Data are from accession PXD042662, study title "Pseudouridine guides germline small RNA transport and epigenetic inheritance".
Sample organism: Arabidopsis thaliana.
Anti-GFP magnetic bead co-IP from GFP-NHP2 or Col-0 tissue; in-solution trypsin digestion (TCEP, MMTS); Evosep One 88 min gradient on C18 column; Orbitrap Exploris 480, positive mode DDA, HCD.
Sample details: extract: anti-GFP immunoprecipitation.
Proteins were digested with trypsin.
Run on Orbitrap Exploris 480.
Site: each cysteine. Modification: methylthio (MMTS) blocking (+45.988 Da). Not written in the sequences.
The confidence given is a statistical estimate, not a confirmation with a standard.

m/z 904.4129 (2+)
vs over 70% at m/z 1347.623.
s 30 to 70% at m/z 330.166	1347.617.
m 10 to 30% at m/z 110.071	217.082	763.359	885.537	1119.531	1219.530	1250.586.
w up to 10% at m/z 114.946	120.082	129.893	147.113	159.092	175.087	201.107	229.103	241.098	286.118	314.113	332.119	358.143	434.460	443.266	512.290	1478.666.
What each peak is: y1 = 147.113, y6 = 763.359, y9 = 1119.531, y11 = 1347.623, y12 = 1478.666, b2 = 217.082, b3 = 330.166, int MP-28 = 201.107, int MP = 229.103, int PME = 358.143
Call: TDLMPMENISEEDRK (80%); else TDLMPMENLSEEDRK (20%)